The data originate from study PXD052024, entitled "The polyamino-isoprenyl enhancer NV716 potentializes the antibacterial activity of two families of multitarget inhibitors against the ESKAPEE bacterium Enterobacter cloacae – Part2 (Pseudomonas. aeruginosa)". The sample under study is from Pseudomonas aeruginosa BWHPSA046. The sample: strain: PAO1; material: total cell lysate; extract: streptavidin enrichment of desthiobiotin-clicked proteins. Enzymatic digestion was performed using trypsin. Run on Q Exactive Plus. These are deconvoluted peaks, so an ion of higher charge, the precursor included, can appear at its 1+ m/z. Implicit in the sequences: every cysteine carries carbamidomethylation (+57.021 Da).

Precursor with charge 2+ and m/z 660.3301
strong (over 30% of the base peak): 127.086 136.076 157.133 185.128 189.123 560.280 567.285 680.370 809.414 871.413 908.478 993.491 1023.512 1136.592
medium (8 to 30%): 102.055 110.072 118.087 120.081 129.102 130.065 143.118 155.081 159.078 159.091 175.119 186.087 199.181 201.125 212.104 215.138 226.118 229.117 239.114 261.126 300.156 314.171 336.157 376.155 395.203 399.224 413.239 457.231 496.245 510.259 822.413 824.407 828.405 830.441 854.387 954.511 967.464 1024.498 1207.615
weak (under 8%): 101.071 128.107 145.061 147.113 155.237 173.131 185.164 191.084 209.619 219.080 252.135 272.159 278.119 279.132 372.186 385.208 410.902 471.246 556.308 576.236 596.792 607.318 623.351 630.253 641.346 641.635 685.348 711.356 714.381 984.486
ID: ALEAK[Carbamyl]EADLM[Oxidation]AV (90%)
Molecular formula: C55H94N14O21S
Explained intensity: 26%
Bonds covered: 9 of 11
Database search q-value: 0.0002
Source protein: Ribosome-recycling factor (frr, O82853)
Location: 174-185
Species: Pseudomonas aeruginosa
Precursor neutral mass: 1318.646 Da
Assigned peaks:
* 185.128 = b2
* 157.133 = a2
* 189.123 = y2
* 871.413 = b8
* 118.087 = y1
* 336.157 = y3
* 314.171 = b3
* 300.156 = int(ADL)
* 102.055 = E immonium
* 854.387 = b8-NH3
* 967.464 = b9-NH3
* 376.155 = int(DLM[Oxidation])
* 385.208 = b4
* 556.308 = b5
* 372.186 = int(EAK[Carbamyl])
* 685.348 = b6
* 272.159 = y3-CH4SO